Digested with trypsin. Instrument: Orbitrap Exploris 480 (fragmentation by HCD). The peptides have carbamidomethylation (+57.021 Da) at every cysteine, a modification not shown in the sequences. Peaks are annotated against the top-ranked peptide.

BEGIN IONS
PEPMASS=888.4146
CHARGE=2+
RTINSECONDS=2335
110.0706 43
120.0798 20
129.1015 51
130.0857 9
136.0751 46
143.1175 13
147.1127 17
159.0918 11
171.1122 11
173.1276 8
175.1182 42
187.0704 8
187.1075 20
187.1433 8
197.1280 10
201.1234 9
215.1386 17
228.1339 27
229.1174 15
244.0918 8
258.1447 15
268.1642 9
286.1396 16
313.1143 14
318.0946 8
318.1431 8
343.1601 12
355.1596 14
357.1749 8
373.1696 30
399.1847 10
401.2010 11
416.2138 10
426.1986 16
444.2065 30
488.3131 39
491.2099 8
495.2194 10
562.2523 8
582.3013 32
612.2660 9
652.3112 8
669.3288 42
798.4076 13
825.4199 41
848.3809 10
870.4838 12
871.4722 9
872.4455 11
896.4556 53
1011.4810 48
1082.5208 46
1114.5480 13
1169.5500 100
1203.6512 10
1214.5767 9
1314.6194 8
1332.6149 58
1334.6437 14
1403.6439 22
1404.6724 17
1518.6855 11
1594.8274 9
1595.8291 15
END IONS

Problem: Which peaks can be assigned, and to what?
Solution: 1169.5500 is y11; 1332.6149 is y12; 896.4556 is y8; 1011.4810 is y9; 136.0751 is imm(Y); 1082.5208 is y10; 669.3288 is y5; 175.1182 is y1; 825.4199 is y7; 582.3013 is y4; 373.1696 is b4; 444.2065 is b5; 228.1339 is int AGV; 1403.6439 is y13; 120.0798 is imm(F); 187.1075 is int VS; 286.1396 is int GLD; 426.1986 is b5-H2O; 258.1447 is b3; 229.1174 is int LD; 355.1596 is b4-H2O; 143.1175 is int GL-CO; 343.1601 is int DAGV; 171.1122 is int GL; 1518.6855 is y14; 416.2138 is a5; 495.2194 is int SPYF; 201.1234 is int LD-CO; 357.1749 is int GLDA; 652.3112 is y5-NH3; 244.0918 is int DAG; 187.0704 is int DA; 1314.6194 is y12-H2O

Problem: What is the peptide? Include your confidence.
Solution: SGLDAYSADAGVSPYFR
Estimated probability: 0.99

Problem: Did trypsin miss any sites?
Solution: No, none.